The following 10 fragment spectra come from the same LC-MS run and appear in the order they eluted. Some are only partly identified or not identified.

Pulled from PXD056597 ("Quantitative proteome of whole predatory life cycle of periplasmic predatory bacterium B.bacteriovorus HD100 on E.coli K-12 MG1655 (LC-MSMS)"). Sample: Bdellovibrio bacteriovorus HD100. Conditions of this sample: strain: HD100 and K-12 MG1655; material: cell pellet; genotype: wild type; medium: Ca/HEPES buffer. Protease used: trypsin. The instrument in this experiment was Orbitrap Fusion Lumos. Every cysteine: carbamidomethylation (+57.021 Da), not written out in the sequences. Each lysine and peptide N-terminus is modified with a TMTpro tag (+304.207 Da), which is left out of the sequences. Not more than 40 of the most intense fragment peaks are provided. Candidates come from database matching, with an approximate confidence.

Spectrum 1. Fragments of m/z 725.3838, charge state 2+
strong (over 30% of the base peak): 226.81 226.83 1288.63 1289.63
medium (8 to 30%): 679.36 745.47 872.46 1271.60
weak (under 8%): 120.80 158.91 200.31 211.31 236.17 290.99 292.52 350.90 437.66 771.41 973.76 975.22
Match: SGETPQQAATR - low, 60%
Fragment ions: y7 at 771.41, y8 at 872.46, b4 at 679.36

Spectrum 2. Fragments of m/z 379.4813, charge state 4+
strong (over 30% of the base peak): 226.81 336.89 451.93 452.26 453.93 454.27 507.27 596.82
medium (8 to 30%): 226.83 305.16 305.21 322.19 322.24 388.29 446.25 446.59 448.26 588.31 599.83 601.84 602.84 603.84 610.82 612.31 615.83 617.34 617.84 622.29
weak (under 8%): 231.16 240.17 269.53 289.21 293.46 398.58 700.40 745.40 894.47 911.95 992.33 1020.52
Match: RKDGQFR - low, 55%
Fragment ions: y2 at 322.19, y4 at 507.27, y5 at 622.29, b1++ at 231.16, b3+++ at 336.89, b5+++ at 398.58, y2-NH3 at 305.16, intact tag at 305.21

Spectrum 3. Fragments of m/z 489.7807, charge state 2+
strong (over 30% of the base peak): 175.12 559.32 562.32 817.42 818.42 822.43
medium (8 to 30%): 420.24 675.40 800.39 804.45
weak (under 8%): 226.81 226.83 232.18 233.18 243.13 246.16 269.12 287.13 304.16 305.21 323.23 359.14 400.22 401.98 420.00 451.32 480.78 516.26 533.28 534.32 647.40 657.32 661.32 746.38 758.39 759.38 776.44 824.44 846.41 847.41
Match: unidentified

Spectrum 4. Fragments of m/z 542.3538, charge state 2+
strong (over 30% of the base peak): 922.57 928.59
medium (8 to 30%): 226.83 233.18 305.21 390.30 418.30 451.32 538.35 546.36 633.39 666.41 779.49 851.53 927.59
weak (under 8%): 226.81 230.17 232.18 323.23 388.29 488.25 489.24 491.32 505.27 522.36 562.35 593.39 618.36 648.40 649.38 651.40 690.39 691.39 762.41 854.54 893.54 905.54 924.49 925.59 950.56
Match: unknown

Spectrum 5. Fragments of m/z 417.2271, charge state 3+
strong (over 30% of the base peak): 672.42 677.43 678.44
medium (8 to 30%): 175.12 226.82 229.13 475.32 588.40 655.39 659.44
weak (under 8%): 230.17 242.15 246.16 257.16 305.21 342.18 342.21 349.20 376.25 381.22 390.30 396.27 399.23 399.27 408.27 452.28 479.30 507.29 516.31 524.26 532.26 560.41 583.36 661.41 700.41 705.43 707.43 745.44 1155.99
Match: unidentified

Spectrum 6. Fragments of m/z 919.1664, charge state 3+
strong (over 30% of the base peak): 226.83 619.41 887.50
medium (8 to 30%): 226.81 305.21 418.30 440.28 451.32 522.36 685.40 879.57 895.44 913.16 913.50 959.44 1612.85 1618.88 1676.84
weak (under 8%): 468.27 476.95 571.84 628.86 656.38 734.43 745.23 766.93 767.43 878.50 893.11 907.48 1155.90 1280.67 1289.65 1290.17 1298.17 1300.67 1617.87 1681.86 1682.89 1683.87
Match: KAYGNNLYSEWSDPAK - very high, 99%
Explained intensity: 31%
Protein: FecR protein domain-containing protein (Bd3392, Q6MHZ2)
Fragment ions: y1 at 451.32, y2 at 522.36, y3 at 619.41, y4 at 734.43, b5++ at 571.84, b6++ at 628.86, b7++ at 685.40, b8++ at 766.93, precursor-H2O+++ at 913.16, precursor-NH3+++ at 913.50, intact tag at 305.21, b8++ 13C at 767.43

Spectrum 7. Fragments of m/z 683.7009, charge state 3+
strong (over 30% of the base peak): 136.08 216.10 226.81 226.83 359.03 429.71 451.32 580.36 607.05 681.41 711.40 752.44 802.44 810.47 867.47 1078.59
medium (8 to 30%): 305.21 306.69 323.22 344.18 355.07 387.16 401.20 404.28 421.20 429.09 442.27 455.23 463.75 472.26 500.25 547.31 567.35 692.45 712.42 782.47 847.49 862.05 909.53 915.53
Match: HMNNGIYLSLQDLAR - high, 95%
Explained intensity: 28%
Protein: Thioesterase (Bd0666, Q6MQ21)
Fragment ions: y7 at 802.44, y8 at 915.53, y9 at 1078.59, b1 at 442.27, b3++ at 344.18, b4++ at 401.20, b5++ at 429.71, b5-NH3++ at 421.20, Imm-Y at 136.08, intact tag at 305.21

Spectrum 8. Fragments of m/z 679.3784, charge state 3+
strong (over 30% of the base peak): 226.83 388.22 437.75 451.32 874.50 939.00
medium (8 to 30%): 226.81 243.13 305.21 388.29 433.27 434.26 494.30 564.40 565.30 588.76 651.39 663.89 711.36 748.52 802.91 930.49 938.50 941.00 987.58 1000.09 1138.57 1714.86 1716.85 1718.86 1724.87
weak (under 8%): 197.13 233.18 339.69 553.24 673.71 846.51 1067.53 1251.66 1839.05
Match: unidentified

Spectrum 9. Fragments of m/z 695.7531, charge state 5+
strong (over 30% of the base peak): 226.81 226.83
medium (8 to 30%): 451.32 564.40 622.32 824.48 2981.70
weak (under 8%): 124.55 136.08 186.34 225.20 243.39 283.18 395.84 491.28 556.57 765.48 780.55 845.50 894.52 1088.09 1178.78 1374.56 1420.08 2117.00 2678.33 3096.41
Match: unknown

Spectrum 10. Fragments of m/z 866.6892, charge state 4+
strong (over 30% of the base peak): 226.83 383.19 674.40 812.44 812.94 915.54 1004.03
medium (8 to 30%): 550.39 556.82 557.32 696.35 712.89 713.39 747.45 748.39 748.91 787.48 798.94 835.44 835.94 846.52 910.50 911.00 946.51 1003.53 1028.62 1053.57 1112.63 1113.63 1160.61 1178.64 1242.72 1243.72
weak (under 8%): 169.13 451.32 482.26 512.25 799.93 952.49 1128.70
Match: unidentified